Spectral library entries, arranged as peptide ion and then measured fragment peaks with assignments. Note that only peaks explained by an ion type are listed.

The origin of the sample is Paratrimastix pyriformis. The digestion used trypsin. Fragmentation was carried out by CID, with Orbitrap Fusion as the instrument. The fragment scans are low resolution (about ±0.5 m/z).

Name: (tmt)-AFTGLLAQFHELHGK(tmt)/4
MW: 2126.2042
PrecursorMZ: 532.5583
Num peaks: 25
285.9 47 y3²⁺
342.4 64 y4²⁺
376.4 82 y1
406.9 48 y5²⁺
417.0 212 b6²⁺
432.7 260 y9³⁺
433.4 169 y2
452.3 75 b7²⁺
470.4 361 y10³⁺
475.5 226 y6²⁺
548.9 333 y7²⁺
570.3 58 y3
603.9 137 y8-H2O²⁺ or y14-H2O³⁺
606.4 250 b4
607.4 73 b4 isotope
613.0 367 y8²⁺
648.6 999 y9²⁺
658.6 61 b10²⁺
705.3 302 y10²⁺
719.4 538 b5
720.4 146 b5 isotope
723.2 128 b11²⁺
779.4 46 b12²⁺
832.5 103 b6
833.7 46 b6 isotope
Match confidence: firm

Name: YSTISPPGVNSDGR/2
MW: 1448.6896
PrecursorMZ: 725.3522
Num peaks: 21
232.3 25 y2
334.2 101 b3-H2O
352.2 26 b3
401.3 23 y8²⁺
437.2 42 a4
447.2 97 b4-H2O
449.7 220 y9²⁺
465.2 54 b4
493.3 39 y10²⁺
534.2 160 b5-H2O
548.2 54 y5
552.2 126 b5
591.3 182 y12-H2O²⁺
600.3 39 y12²⁺
704.4 70 y7
716.3 86 prec-H2O²⁺
801.3 63 y8
898.5 999 y9
902.5 47 b9
985.5 511 y10
1098.7 31 y11
Match confidence: firm